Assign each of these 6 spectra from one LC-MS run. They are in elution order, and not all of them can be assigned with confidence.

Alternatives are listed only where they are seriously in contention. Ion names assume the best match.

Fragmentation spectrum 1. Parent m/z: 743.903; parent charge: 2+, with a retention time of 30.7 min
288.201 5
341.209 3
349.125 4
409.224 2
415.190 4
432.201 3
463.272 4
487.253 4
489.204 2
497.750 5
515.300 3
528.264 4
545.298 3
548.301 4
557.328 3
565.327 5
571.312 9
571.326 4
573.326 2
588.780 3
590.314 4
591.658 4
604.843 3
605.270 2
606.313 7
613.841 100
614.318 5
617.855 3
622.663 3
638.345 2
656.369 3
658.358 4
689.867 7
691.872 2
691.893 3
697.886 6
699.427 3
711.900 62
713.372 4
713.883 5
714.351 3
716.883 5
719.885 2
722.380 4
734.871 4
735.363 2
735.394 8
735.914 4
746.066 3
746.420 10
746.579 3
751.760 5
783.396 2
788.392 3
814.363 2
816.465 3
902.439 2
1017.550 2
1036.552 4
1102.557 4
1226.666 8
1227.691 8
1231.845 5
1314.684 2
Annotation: no assignments
Potential peptides: no confident match

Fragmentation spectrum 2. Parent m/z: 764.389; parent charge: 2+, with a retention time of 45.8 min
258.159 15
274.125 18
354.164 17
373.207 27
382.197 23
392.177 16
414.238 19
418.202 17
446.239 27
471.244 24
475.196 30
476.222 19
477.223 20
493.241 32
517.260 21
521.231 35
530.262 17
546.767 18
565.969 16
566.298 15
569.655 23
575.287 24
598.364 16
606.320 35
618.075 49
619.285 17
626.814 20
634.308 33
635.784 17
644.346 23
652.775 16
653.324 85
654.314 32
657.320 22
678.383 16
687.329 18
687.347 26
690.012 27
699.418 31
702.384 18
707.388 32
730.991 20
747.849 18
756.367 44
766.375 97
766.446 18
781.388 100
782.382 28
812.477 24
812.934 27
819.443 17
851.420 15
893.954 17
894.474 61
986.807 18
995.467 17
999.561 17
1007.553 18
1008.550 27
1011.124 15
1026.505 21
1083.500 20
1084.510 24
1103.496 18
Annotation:
ion	m/z
y4	566.298
y5	653.324
y6	781.388
y7	894.474
y8	1007.553
b3	392.177
b4	521.231
b5	634.308
y6-H2O 2+	382.197
int DQ(+0.98)LL	471.244
Potential peptides:
  LYDQ(+0.98)LLQSYQQK | 98%

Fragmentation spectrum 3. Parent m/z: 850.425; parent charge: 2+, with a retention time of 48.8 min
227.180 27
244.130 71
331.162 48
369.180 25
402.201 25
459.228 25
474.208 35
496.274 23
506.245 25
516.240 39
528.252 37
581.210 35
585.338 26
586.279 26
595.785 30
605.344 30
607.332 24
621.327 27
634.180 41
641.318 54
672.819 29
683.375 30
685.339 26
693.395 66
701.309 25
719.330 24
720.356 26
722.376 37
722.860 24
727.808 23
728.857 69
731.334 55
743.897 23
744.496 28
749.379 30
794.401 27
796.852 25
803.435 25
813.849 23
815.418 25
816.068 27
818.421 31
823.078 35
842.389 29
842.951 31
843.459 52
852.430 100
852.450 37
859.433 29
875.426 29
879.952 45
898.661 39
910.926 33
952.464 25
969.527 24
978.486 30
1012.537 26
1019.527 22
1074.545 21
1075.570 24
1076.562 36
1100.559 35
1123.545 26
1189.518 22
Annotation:
ion	m/z
y2	244.130
y3	331.162
y4	402.201
y5	516.240
y7	731.334
b7	683.375
b10	969.527
Potential peptides:
  VWALGGVNTASQNASPQ | 85%
  other | 15%

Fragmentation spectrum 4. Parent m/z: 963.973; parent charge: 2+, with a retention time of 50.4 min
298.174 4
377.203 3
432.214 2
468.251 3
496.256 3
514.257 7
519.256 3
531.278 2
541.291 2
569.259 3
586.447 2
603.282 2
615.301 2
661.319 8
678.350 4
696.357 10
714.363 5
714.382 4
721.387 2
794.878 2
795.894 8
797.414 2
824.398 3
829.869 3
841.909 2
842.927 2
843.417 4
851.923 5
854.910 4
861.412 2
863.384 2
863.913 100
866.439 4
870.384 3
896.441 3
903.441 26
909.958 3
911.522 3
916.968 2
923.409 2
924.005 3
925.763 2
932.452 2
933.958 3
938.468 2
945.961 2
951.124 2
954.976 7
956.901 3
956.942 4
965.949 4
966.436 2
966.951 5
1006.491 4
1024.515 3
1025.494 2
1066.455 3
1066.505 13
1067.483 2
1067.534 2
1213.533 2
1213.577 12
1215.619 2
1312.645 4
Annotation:
ion	m/z
y3	377.203
y9	903.441
y10	1066.505
y11	1213.577
y12	1312.645
y16 2+	863.913
b3	298.174
b5	514.257
b6	615.301
b7	714.363
b9	1024.515
y16-H2O 2+	854.910
b7-H2O	696.357
b8-H2O	843.417
b9-H2O	1006.491
parent-H2O 2+	954.976
int PTS(+27.99)TVF	661.319
Potential peptides:
  SIPTS(+27.99)TVFYPSDGVATEK | 20%
  SIPT(+27.99)STVFYPSDGVATEK | 10%
  SIPTST(+27.99)VFYPSDGVATEK | 10%
  other | 60%
The fragments leave the site open.

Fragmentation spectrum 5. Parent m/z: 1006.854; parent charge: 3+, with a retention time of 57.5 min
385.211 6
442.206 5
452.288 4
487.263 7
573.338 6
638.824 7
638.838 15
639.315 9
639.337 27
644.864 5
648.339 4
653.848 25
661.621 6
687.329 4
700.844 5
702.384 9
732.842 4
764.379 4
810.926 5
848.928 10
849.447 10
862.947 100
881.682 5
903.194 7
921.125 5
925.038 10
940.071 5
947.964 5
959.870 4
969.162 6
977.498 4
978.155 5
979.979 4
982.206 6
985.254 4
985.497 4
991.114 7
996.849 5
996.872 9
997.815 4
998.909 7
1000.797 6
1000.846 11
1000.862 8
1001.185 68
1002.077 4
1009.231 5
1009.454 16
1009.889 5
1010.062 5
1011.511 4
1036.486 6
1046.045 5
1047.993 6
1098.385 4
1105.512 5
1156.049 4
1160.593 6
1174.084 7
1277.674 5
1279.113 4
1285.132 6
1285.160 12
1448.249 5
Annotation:
ion	m/z
y12 2+	653.848
y26 3+	969.162
b4	452.288
parent-H2O 3+	1000.846
parent-NH3 3+	1001.185
Potential peptides:
  IPLQPNFQADQFQGKWYTVGVAGNAIK(+27.99) | 25%
  IPLQPNFQADQFQGKWYT(+27.99)VGVAGNAIK | 15%
  other | 60%
The fragments leave the site open.

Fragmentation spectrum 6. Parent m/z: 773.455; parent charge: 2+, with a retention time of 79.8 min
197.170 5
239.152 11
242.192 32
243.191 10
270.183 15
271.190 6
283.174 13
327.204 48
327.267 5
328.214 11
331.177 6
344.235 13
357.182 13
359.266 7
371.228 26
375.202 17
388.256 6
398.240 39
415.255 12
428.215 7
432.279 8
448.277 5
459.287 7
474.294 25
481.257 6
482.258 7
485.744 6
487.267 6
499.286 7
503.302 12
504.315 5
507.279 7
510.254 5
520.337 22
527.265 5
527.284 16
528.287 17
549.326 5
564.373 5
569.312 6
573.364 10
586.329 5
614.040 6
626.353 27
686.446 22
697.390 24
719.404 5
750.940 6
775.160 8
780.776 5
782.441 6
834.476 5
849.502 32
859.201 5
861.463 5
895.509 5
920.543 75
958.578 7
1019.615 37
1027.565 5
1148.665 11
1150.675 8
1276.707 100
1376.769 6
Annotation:
ion	m/z
y3	359.266
y4	474.294
y5	573.364
y6	686.446
y7	849.502
y8	920.543
y9	1019.615
y10	1148.665
y12	1276.707
b2	270.183
b3	327.204
b4	398.240
b5	527.284
b6	626.353
b7	697.390
a5	499.286
Potential peptides:
  (+57.02)-IVGAEVAYLVDVLK | 40%
  other | 60%

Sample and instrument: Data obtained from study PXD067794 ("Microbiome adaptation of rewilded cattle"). The origin of the sample is Bos taurus. Digestion of the proteins employed trypsin. Mass spectrometer used: timsTOF Pro.